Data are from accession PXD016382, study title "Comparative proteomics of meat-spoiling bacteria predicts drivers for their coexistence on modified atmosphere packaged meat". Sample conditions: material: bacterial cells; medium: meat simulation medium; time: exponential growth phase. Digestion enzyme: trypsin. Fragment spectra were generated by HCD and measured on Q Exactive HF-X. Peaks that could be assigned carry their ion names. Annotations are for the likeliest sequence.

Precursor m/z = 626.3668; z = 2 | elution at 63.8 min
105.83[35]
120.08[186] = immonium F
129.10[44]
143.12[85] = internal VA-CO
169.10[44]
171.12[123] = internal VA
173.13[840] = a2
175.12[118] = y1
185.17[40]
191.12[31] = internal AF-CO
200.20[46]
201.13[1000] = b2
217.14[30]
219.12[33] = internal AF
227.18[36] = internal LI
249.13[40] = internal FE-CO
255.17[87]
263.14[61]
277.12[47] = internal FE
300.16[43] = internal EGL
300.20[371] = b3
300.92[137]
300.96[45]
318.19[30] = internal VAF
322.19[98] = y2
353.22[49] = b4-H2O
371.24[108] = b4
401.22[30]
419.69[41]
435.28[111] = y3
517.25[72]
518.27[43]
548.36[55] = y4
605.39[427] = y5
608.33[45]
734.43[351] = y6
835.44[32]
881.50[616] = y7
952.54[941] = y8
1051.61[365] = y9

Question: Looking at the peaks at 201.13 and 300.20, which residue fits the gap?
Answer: The match is valine (V): gap 99.07, residue mass 99.07.

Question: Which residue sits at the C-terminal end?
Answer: Arginine, written R.

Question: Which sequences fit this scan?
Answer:
1. SLVAFEGLIFR [very strong, 99%]

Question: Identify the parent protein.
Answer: 3'-5' exonuclease DinG (dinG, A0A1D2LZY0, Brochothrix thermosphacta), residues 214 to 224.